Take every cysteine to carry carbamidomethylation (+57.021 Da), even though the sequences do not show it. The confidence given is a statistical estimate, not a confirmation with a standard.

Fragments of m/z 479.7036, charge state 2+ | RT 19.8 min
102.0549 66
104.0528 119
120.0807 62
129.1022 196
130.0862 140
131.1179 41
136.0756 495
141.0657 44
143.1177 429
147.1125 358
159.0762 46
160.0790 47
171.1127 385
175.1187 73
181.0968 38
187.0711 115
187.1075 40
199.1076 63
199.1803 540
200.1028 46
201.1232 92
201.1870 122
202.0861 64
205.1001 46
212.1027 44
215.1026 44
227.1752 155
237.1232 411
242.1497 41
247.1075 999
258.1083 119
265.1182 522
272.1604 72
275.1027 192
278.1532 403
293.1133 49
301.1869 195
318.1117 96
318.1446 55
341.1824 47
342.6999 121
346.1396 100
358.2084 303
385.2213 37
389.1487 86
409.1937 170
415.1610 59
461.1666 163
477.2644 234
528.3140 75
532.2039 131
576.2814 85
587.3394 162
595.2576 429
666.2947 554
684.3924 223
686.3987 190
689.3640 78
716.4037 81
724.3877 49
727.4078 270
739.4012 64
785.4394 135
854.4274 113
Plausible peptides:
- EYADAMMK | 99%
Molecular formula: C40H63N9O14S2; Calculated mass: 957.3936 Da; Matched intensity: 40%; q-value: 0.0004; From protein: Dipeptide-binding protein (dppA, P23847); Residues: 189-196; Stretches of unproven order: E1-Y2, D4-A5
Identified fragments: 666.2947 y6, 265.1182 a2, 136.0756 imm(Y), 595.2576 y5, 278.1532 y2, 147.1125 y1, 129.1022 y1-H2O, 275.1027 b2-H2O, 409.1937 y3, 461.1666 b4-H2O, 130.0862 y1-NH3, 532.2039 b5-H2O, 104.0528 imm(M), 258.1083 internal ADA, 346.1396 b3-H2O, 318.1117 internal DAM, 389.1487 internal ADAM, 102.0549 a1, 293.1133 b2

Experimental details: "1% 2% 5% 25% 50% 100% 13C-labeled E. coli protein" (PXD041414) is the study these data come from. The sample under study is from Escherichia coli. Experimental condition: material: cells; medium: M9 minimal medium with glucose; extract: TCA-acetone protein extract, FASP tryptic digest; treatment: 13C-glucose labelling; dose: 5% 13C atom abundance. Digestion: trypsin. Spectra from Orbitrap Fusion, fragmentation method HCD.